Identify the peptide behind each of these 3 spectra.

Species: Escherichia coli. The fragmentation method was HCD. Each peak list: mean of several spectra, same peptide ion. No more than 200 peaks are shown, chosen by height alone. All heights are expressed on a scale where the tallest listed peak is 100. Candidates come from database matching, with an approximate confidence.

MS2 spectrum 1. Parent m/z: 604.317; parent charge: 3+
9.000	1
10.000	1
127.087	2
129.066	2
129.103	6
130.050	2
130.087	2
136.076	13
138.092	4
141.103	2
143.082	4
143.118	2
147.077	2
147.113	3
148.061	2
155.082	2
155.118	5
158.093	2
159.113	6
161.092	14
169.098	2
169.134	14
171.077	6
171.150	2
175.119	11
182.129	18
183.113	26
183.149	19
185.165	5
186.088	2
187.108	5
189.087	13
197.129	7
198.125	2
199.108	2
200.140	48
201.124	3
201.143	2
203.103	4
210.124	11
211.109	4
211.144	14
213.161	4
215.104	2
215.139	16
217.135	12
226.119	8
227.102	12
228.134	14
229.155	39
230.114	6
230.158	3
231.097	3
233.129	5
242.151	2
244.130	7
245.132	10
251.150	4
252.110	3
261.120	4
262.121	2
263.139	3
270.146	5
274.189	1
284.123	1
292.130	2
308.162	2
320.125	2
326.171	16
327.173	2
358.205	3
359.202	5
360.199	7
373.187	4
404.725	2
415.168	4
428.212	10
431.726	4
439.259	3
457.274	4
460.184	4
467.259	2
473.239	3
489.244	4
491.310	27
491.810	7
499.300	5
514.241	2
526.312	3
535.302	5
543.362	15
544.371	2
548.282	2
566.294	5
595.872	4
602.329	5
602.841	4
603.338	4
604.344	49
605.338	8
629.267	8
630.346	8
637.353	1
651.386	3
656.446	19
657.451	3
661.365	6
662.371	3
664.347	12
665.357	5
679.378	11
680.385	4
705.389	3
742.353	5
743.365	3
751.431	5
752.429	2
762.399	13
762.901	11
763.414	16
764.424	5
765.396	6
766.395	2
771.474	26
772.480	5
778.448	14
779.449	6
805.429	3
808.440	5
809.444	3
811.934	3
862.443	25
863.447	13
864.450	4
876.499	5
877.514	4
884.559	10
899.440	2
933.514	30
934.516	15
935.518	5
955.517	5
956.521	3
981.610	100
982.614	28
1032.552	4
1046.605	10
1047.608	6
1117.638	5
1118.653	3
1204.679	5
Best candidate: TSVN[Deamidated]GFSALGLVEMTRK
Confidence in the match: almost certain
Intensity explained: 18%
Fragment matches: 129.103 = y1-H2O+; 130.087 = y1-NH3+; 147.113 = y1+; 161.092 = a2+; 171.077 = b2-H2O+; 189.087 = b2+; 270.146 = b3-H2O+; 467.259 = y8++; 535.302 = y4+; 664.347 = y5+; 665.357 = y5+ iso1; 762.399 = y14++; 762.901 = y14++ iso1; 763.414 = y6+; 764.424 = y6+ iso1; 811.934 = y15++; 876.499 = y7+; 877.514 = y7+ iso1; 933.514 = y8+; 934.516 = y8+ iso1; 935.518 = y8+ iso2; 1046.605 = y9+; 1047.608 = y9+ iso1; 1117.638 = y10+; 1118.653 = y10+ iso1; 1204.679 = y11+

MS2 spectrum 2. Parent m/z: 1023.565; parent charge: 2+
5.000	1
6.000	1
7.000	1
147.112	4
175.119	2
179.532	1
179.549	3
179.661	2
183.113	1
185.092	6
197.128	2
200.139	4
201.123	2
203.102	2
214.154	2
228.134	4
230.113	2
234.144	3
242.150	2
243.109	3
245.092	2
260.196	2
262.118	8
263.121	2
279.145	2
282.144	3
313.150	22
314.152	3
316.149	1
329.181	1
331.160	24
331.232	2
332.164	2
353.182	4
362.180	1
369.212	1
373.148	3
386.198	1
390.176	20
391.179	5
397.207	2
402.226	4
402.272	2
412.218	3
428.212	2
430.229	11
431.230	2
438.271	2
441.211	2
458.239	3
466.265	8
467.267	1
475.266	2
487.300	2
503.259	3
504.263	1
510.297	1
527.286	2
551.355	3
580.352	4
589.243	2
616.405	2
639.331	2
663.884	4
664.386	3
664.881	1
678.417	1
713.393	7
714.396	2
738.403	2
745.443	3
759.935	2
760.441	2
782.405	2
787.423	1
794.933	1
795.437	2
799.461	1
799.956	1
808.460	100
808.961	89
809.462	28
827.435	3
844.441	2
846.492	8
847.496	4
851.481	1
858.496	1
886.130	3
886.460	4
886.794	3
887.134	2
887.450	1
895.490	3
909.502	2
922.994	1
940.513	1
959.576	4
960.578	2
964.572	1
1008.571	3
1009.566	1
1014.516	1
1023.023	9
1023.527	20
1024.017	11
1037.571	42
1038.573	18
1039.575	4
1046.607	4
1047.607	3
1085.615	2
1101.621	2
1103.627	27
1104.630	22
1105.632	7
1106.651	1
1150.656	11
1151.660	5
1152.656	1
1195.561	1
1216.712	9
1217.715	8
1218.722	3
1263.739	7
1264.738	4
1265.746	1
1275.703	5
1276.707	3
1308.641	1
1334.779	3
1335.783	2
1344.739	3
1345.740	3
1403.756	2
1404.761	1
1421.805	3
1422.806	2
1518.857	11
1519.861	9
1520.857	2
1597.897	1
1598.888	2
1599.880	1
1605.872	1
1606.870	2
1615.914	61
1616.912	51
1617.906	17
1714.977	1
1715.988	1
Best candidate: TTQ[Deamidated]VPPSALLPLNPEQLAR
Confidence in the match: almost certain
Intensity explained: 58%
Fragment matches: 175.119 = y1+; 185.092 = b2-H2O+; 197.128 = int(VP); 200.139 = int(LN-CO); 203.102 = b2+; 214.154 = int(QL-CO); 228.134 = int(LN); 242.150 = int(QL); 282.144 = int(PPS); 353.182 = int(PPSA); 369.212 = int(PSAL); 438.271 = int(LPLN); 466.265 = int(PPSAL); 467.267 = int(PPSAL) iso1; 487.300 = y4+; 713.393 = y6+; 714.396 = y6+ iso1; 759.935 = y14++; 760.441 = y14++ iso1; 799.461 = y15-H2O++; 799.956 = y15-H2O++ iso1; 808.460 = y15++; 808.961 = y15++ iso1; 809.462 = y15++ iso2; 827.435 = y7+; 940.513 = y8+; 1037.571 = y9+; 1038.573 = y9+ iso1; 1039.575 = y9+ iso2; 1150.656 = y10+; 1151.660 = y10+ iso1; 1152.656 = y10+ iso2; 1263.739 = y11+; 1264.738 = y11+ iso1; 1265.746 = y11+ iso2; 1334.779 = y12+; 1335.783 = y12+ iso1; 1421.805 = y13+; 1422.806 = y13+ iso1; 1518.857 = y14+; 1519.861 = y14+ iso1; 1520.857 = y14+ iso2; 1597.897 = y15-H2O+; 1598.888 = y15-NH3+; 1599.880 = y15-NH3+ iso1; 1615.914 = y15+; 1616.912 = y15+ iso1; 1617.906 = y15+ iso2; 1714.977 = y16+; 1715.988 = y16+ iso1

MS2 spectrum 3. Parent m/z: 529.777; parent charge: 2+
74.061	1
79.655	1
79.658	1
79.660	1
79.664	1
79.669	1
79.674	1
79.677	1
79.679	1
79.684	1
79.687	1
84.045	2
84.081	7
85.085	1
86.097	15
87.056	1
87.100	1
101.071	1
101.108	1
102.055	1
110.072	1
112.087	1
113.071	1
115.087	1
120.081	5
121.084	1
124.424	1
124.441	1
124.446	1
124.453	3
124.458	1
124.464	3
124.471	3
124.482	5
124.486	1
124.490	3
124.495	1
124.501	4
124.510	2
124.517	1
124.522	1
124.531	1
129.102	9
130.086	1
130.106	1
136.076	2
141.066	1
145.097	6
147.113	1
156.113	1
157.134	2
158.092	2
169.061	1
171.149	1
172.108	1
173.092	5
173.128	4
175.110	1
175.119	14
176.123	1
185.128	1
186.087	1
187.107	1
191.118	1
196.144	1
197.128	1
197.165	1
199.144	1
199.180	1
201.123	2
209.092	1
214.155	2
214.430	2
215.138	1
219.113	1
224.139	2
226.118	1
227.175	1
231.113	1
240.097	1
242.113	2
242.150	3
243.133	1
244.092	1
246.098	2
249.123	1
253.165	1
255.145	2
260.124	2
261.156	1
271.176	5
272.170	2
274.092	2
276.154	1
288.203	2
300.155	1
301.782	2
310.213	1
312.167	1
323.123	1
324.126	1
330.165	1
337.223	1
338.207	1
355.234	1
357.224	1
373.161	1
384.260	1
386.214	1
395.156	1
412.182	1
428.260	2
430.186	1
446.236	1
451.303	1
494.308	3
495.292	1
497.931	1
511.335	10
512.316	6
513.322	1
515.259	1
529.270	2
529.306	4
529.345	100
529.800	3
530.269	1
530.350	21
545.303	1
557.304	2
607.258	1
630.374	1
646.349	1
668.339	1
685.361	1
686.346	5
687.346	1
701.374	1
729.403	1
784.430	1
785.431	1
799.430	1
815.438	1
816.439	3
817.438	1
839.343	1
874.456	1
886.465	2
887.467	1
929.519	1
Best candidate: TASIEEGVPR
Confidence in the match: almost certain
Intensity explained: 19%
Fragment matches: 74.061 = a1+; 84.045 = imm. E-H2O; 86.097 = imm. L/I; 87.100 = imm. L/I iso1; 102.055 = imm. E; 112.087 = imm. R-NH3; 145.097 = a2+; 158.092 = y1-NH3+; 173.092 = b2+; 175.119 = y1+; 176.123 = y1+ iso1; 242.113 = b3-H2O+; 255.145 = y2-NH3+; 260.124 = b3+; 272.170 = y2+; 330.165 = int(SIE); 428.260 = y4+; 557.304 = y5+; 668.339 = y6-H2O+; 686.346 = y6+; 687.346 = y6+ iso1; 799.430 = y7+; 886.465 = y8+; 887.467 = y8+ iso1